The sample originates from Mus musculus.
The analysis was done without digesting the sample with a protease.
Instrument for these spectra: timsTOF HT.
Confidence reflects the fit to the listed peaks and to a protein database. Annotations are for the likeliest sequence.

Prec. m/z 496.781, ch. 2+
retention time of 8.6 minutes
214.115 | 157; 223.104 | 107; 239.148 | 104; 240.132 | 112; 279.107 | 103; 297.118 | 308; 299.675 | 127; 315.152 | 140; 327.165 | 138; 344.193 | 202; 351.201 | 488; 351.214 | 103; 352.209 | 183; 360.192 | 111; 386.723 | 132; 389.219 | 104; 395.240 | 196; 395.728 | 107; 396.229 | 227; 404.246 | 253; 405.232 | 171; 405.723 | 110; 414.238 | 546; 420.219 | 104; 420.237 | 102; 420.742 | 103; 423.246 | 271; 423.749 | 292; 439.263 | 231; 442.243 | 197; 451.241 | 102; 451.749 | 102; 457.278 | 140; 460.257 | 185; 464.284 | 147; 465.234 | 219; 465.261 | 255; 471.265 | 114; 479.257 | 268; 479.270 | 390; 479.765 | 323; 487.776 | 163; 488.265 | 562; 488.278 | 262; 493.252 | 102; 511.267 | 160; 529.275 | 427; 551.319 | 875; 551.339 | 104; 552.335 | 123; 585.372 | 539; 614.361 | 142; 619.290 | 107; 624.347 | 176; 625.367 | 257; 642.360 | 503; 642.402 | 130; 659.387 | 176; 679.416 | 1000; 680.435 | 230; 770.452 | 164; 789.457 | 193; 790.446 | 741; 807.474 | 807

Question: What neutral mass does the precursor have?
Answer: 991.547 Da, calculated as (m/z − 1.00728) × 2.

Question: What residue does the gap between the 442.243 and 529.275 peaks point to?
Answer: gap=87.032; residue=serine (S); residue mass=87.032

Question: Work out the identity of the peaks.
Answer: 679.42 [y6]; 551.32 [y5]; 807.47 [y7]; 790.45 [y7-NH3]; 488.27 [parent-NH3 2+]; 414.24 [b8 2+]; 642.36 [b6]; 351.20 [y3]; 529.28 [b5]; 297.12 [b3-NH3]; 404.25 [y7 2+]; 344.19 [int QKS]; 442.24 [b4]; 395.24 [y7-H2O 2+]; 789.46 [y7-H2O]; 624.35 [b6-H2O]; 405.23 [b8-H2O 2+]; 770.45 [b7]; 487.78 [parent-H2O 2+]; 511.27 [b5-H2O]; 464.28 [y4]; 614.36 [a6]; 457.28 [int QKSL]; 405.72 [b8-NH3 2+]; 223.10 [y2]; 395.73 [y7-NH3 2+]

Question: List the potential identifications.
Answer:
* GQQKSLKGF (high, 99%)

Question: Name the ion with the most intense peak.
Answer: The peak at m/z 679.416 is assigned to y6, which represents the last 6 residues (KSLKGF), charge 1+.

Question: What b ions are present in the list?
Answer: b4, b5, b6, b7 and b8.

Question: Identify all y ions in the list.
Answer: y2, y3, y4, y5, y6 and y7.

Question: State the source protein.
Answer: Svs2 protein (Semg1, Q3B802), residues 268 to 276 (shared; other genes: 1).